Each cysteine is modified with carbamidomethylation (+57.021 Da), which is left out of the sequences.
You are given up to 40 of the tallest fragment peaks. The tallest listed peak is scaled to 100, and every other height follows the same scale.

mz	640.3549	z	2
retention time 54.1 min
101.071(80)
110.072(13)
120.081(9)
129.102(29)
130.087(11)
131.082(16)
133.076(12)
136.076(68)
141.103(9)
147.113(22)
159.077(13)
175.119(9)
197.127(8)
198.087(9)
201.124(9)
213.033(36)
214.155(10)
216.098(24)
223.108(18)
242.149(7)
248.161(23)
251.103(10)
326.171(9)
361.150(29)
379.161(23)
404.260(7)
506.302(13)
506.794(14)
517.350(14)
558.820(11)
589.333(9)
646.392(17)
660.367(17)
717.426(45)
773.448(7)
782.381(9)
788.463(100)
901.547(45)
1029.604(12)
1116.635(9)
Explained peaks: 788.463 is y7+; 101.071 is imm Q; 136.076 is imm Y; 717.426 is y6+; 901.547 is y8+; 361.150 is b3-H2O+; 129.102 is y1-H2O+; 216.098 is int. SQ; 379.161 is b3+; 147.113 is y1+; 223.108 is a2+; 646.392 is y5+; 506.794 is y9-NH3++; 517.350 is y4+; 506.302 is y9-H2O++; 1029.604 is y9+; 558.820 is y10++; 130.087 is y1-NH3+; 214.155 is int. QI-CO; 251.103 is b2+; 1116.635 is y10+; 198.087 is int. SQ-H2O; 242.149 is int. QI; 404.260 is y3+
Proposed peptide: YSQIAAEITRK - 99%
Calculated mass: 1278.6932 Da
Precursor mass error: +1.6 ppm
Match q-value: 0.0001
From protein: ATP synthase subunit epsilon, mitochondrial (hpo-18, O16298)
Position in protein: 14-24

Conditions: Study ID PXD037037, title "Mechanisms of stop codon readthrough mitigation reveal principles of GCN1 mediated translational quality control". Species in the dataset: Caenorhabditis elegans and Homo sapiens. The study examines how metazoan cells clear proteins made by stop codon readthrough into the 3′UTR, involving the BAG6 chaperone complex and the ribosome collision sensor GCN1. Proteomics covers affinity pull-downs (GFP-Trap interactome and mRNA pull-down of a YFP reporter) from C. elegans and samples from human HEK293 cells. The digest was prepared with trypsin. Fragmentation was carried out by HCD, with Q Exactive HF as the instrument.